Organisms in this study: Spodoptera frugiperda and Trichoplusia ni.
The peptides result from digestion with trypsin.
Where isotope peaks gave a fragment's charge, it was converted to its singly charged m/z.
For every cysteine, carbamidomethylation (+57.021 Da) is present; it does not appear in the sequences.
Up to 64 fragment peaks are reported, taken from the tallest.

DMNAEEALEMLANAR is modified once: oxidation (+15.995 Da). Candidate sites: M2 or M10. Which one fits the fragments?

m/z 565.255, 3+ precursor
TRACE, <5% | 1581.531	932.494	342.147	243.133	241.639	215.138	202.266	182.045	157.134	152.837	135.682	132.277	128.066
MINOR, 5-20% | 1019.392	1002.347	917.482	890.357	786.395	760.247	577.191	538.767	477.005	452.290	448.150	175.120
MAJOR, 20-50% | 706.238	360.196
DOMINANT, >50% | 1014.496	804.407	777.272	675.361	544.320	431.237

It is on M2, making the peptide DM[Oxidation]NAEEALEMLANAR. M2 accounts for y6+ at 675.361, b7+ at 777.272 and y7+ at 804.407, which M10 cannot do.

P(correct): 99%
Peaks accounted for: y1+ = 175.12, int LE-CO = 215.14, int LE = 243.13, y3+ = 360.20, y4+ = 431.24, b4+ = 448.15, y5+ = 544.32, b5+ = 577.19, y6+ = 675.36, b6+ = 706.24, b7-NH3+ = 760.25, b7+ = 777.27, y7-H2O+ = 786.40, y7+ = 804.41, b8+ = 890.36, y8+ = 917.48, b9+ = 1019.39